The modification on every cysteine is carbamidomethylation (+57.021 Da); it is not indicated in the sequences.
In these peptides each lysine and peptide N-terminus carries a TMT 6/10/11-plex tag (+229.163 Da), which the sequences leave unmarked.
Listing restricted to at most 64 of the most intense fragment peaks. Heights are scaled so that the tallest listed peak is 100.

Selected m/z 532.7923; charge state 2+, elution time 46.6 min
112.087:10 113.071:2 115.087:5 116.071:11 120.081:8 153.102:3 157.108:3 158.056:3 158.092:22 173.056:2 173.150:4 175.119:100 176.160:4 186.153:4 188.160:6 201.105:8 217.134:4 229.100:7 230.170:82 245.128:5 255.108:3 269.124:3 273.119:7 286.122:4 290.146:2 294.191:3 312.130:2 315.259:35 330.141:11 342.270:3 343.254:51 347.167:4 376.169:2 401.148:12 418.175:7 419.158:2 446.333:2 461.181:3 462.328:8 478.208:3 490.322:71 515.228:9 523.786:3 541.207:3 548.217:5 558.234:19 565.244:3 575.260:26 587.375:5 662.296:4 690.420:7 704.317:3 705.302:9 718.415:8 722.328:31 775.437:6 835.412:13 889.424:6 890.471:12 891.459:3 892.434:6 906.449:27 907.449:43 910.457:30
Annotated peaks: 112.087 (R-NH3 immonium), 120.081 (F immonium), 157.108 (y1-H2O), 158.092 (y1-NH3), 173.056 (internal GD), 175.119 (y1), 201.105 (internal PM-CO), 217.134 (internal FP-CO), 229.100 (internal PM), 230.170 (tag ion), 245.128 (internal FP), 273.119 (y2-NH3), 286.122 (internal PMG), 290.146 (y2), 315.259 (a1), 330.141 (y3-NH3), 343.254 (b1), 347.167 (y3), 376.169 (internal FPM), 401.148 (internal PMGD), 461.181 (y4-NH3), 462.328 (a2), 478.208 (y4), 490.322 (b2), 523.786 (precursor-H2O²⁺), 558.234 (y5-NH3), 575.260 (y5), 587.375 (b3), 690.420 (a4), 704.317 (y6-H2O), 705.302 (y6-NH3), 718.415 (b4), 722.328 (y6), 775.437 (b5), 890.471 (b6)
Likeliest peptide: IFPMGDR
Est. probability: 99%
Lower-ranked matches: nothing close
Modified residues: only the fixed ones
Molecular formula: C45[13C]4H78N11[15N]O12S
Theoretical neutral mass: 1063.5687 Da
Matched intensity: 73%
Bond coverage: 6 of 6
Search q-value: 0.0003
Residues the ladder does not order: none

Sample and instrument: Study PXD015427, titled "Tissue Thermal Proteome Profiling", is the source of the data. The biological material was derived from Rattus norvegicus. Heated tissue or blood lysates processed with modified SP3, trypsin digestion, TMT10 labelling; shotgun LC-MS/MS on Q Exactive and Orbitrap Fusion Lumos. The protease used was trypsin. Fragmentation = HCD.